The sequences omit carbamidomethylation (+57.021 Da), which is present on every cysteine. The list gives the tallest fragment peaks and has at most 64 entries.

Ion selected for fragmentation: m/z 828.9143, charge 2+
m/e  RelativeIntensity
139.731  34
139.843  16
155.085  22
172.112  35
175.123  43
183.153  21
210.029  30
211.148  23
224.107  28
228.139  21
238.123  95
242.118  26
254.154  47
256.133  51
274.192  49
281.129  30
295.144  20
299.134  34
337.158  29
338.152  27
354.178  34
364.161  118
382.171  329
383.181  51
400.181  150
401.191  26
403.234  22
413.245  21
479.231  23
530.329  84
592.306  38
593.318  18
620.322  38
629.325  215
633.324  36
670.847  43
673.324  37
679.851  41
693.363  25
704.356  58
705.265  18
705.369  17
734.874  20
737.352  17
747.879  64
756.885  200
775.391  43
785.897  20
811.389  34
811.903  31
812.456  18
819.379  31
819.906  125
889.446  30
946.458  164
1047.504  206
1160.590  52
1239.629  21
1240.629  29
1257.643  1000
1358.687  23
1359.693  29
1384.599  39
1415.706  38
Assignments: 274.192 -> y2, 403.234 -> y3, 633.324 -> y5, 704.356 -> y6, 775.391 -> y7, 889.446 -> y8, 946.458 -> y9, 1047.504 -> y10, 1160.590 -> y11, 1257.643 -> y12, 629.325 -> y12^2+, 1358.687 -> y13, 679.851 -> y13^2+, 1415.706 -> y14, 756.885 -> y15^2+, 242.118 -> b3, 299.134 -> b4, 400.181 -> b5, 1239.629 -> y12-H2O, 1240.629 -> y12-NH3, 620.322 -> y12-H2O^2+, 670.847 -> y13-H2O^2+, 747.879 -> y15-H2O^2+, 281.129 -> b4-H2O, 382.171 -> b5-H2O, 479.231 -> b6-H2O, 592.306 -> b7-H2O, 693.363 -> b8-H2O, 819.906 -> precursor-H2O^2+, 1359.693 -> y13 13C
Top candidate: SGPGTPLTGNAATEEVR 99%
PTMs: none | Precursor mass error: +1.5 ppm | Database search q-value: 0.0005 | Protein match: Collagen alpha-1(XII) chain (COL12A1, Q99715) | Protein positions: 798-814 | Order not shown by the fragments: S1-G2, T13-E14, V16-R17

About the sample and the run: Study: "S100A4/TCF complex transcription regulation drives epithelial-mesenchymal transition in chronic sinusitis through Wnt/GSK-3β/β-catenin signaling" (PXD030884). The sample was taken from Homo sapiens. Sample details: material: nasal mucosa tissue; clinical group: chronic rhinosinusitis. Protease: trypsin. The instrument was Q Exactive HF, and the fragmentation method was HCD.